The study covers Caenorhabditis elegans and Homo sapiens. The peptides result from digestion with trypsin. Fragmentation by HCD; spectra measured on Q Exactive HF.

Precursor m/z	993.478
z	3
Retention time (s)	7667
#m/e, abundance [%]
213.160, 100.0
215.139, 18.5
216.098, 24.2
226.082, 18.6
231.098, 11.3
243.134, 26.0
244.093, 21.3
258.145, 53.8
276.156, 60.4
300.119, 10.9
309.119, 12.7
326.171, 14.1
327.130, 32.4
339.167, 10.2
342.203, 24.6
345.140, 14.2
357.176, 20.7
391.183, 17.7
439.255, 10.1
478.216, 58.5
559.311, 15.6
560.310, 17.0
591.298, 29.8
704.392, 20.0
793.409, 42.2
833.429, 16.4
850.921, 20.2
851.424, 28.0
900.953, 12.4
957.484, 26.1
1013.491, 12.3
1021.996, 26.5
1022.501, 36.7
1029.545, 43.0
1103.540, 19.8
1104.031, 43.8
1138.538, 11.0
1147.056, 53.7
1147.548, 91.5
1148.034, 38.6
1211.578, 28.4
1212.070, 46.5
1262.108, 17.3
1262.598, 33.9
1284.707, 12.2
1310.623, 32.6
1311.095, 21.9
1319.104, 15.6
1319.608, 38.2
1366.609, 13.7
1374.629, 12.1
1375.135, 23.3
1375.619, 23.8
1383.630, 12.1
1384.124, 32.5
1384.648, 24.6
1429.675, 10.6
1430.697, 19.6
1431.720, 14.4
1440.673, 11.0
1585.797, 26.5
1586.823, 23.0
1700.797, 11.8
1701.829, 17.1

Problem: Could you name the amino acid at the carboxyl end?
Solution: Lysine, i.e. K.

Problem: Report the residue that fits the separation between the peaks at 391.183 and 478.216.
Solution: The interval measures 87.033 and matches serine (S), residue mass 87.032.

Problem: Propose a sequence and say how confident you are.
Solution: VLENTESYENVDGEDRVPVELLSDEK
How sure: 0.99

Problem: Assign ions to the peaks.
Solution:
213.160,b2
215.139,LE-CO internal
216.098,NT internal
226.082,EN-H2O internal
231.098,y4-NH3++
243.134,LE internal
244.093,EN internal
258.145,y2-H2O
276.156,y2
326.171,PVE internal
327.130,ENT-H2O internal
339.167,LEN-H2O internal
342.203,b3
345.140,ENT internal
357.176,LEN internal
391.183,y3
439.255,PVEL internal
478.216,y4
591.298,y5
704.392,y6
793.409,y14++
833.429,y7
850.921,y15++
851.424,y15++ isotope
957.484,y17++
1013.491,y18-NH3++
1021.996,y18++
1022.501,y18++ isotope
1029.545,y9
1103.540,y19++
1138.538,y20-NH3++
1147.056,y20++
1211.578,y21++
1212.070,y21++ isotope
1262.108,y22++
1284.707,y11
1310.623,y23-NH3++
1319.104,y23++
1319.608,y23++ isotope
1374.629,y24-H2O++
1375.135,y24-NH3++
1375.619,b12-H2O
1383.630,y24++
1384.124,y24++ isotope
1585.797,y14